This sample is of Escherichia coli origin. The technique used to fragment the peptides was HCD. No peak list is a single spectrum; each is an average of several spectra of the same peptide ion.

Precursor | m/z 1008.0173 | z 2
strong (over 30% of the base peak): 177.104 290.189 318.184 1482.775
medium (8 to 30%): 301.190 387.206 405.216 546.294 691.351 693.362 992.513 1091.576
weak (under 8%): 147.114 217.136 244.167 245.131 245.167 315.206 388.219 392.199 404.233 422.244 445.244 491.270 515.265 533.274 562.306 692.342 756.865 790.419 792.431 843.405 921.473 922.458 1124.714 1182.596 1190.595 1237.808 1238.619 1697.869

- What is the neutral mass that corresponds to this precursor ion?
  Applying (m/z − 1.00728) × 2 yields 2014.020 Da.

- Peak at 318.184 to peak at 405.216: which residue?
  A difference of 87.032 is observed; it matches serine (S), residue mass 87.032.

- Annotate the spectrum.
  147.114 y1, 301.190 y3, 388.219 y4, 445.244 y5, 546.294 y6, 693.362 y7, 792.431 y8, 921.473 y9, 992.513 y10, 1091.576 y11, 1482.775 y14, 1697.869 y16, 318.184 b2, 405.216 b3, 533.274 b4, 387.206 b3-H2O, 515.265 b4-H2O, 177.104 a1, 290.189 a2, 217.136 PF-CO internal, 245.131 PF internal, 392.199 PFF internal, 491.270 PFFV internal, 562.306 PFFVA internal, 691.351 PFFVAE internal

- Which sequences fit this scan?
  [Carbamidomethyl]-FLSQPFFVAEVFTGSPGK, probability 0.99